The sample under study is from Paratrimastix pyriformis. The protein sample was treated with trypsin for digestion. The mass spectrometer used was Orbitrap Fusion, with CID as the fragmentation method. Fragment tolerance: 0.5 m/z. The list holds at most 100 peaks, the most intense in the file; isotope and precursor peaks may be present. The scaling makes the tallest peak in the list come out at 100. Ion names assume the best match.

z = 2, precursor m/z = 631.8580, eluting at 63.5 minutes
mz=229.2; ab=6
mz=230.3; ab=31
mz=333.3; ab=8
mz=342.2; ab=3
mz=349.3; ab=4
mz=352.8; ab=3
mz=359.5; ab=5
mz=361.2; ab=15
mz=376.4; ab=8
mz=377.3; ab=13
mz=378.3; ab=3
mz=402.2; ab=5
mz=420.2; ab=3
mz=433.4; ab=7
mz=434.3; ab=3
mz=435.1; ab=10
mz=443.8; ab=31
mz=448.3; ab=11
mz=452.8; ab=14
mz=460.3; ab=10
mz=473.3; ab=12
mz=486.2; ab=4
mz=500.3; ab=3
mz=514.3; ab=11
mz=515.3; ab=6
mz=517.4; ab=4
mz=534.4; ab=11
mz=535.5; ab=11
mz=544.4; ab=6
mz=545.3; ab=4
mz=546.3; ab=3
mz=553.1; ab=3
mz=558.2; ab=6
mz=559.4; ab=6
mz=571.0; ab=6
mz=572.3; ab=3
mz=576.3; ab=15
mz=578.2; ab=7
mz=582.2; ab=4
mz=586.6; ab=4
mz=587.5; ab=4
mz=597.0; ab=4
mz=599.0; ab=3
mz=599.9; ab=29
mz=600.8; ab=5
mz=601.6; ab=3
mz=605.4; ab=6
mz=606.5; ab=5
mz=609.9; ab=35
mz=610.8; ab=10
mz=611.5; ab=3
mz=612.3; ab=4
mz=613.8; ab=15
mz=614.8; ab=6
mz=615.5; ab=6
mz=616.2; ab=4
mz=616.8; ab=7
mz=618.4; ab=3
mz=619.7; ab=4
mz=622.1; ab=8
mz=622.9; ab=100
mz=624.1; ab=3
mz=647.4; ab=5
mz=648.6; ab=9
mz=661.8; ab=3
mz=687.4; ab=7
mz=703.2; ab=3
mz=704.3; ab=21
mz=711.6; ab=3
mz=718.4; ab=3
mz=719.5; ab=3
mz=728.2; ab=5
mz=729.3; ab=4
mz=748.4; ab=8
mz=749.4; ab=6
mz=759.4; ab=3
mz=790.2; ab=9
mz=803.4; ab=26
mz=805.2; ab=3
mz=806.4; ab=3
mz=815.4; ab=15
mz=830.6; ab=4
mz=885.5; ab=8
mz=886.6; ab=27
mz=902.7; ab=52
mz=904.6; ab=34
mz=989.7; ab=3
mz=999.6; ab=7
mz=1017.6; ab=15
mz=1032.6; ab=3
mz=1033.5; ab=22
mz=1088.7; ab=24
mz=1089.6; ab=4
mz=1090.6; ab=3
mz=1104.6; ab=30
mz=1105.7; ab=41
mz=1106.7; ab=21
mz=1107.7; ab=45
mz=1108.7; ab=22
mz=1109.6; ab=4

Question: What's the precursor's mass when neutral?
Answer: Taking the proton mass 1.00728 off the m/z and then multiplying by 2 gives 1261.701 Da.

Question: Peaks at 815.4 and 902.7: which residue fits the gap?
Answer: A residue mass of 87.0, that of serine (S), matches the observed gap of 87.3.

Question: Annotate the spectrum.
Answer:
- 622.9: precursor-H2O++
- 902.7: y8+
- 904.6: b6+
- 886.6: b6-H2O+
- 803.4: b5+
- 1088.7: b8+
- 704.3: b4+
- 576.3: b3+
- 361.2: b1+
- 1017.6: b7+
- 815.4: y7+
- 448.3: b2+
- 460.3: y4+
- 333.3: a1+
- 885.5: y8-NH3+
- 999.6: b7-H2O+
- 229.2: y2-NH3+
- 1089.6: b8+ iso1
- 420.2: a2+
- 342.2: y3-NH3+

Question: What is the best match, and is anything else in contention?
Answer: (tmt)-MSQQVTIAR (0.99)

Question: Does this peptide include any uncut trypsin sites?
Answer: No site was missed.

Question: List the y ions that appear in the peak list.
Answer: y4, y7 and y8.